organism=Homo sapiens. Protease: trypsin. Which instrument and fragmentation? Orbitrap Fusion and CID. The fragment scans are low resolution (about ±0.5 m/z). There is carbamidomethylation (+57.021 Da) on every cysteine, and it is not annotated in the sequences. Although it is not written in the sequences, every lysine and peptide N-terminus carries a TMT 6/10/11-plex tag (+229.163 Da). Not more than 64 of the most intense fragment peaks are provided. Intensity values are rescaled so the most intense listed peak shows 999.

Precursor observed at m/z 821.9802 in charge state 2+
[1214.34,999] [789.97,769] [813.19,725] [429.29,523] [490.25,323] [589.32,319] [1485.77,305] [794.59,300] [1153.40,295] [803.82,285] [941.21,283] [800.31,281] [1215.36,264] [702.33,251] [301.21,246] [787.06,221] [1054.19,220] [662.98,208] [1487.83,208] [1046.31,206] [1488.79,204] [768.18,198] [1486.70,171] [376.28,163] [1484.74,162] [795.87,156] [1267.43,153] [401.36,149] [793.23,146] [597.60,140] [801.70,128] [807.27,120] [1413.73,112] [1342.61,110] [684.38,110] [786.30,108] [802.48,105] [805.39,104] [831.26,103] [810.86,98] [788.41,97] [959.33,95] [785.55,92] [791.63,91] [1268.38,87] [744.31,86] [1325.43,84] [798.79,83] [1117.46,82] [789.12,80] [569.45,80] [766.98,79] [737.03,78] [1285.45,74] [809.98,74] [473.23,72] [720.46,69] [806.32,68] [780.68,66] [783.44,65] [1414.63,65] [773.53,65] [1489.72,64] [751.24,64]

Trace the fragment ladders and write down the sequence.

Precursor m/z = 821.9802, charge = 2+, neutral mass = 1641.946 Da.

Starting from water plus a proton (19.018), the y series reads from the C-terminus:
y1 376.28: +357.26 = K(+229.16)
y2 490.25: +113.97 = N
y3 589.32: +99.07 = V
y4 702.33: +113.01 = L/I
y5 831.26: +128.93 = E
y6 959.33: +128.07 = Q
y7 1046.31: +86.98 = S
y8 1117.46: +71.15 = A
y9 1214.34: +96.88 = P
y10 1342.61: +128.27 = Q
Final y -> MH+: 300.34 = A with the terminal +229.16

The b series goes from the N-terminus, and its starting value is a proton (1.007):
b1 301.21: +300.20 = A with the terminal +229.16
b2 429.29: +128.08 = Q
b? 941.21: +511.92 = a gap of unknown composition
b? 1153.40: +212.19 = a mass that would fit D + P, or L/I + V
b? 1267.43: +114.03 = N
Gap between the last b ion and the whole peptide (MH+, less water): 357.51 = K(+229.16)

Record: peptide AQPASQEIVNK, matched; mass 1641.946 Da, calculated. The masses do not tell L from I, so that choice is not read from the ladders.

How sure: confident
Peak identities:
- y1, 376.28
- y2, 490.25
- y3, 589.32
- y4, 702.33
- y5, 831.26
- y6, 959.33
- y7, 1046.31
- y8, 1117.46
- y9, 1214.34
- y10, 1342.61
- b1, 301.21
- b2, 429.29
- b7, 941.21
- b9, 1153.40
- b10, 1267.43
- y2-NH3, 473.23
- b5 or y4-H2O, 684.38
- precursor-H2O++, 813.19
- y9 13C, 1215.36
- b10 13C, 1268.38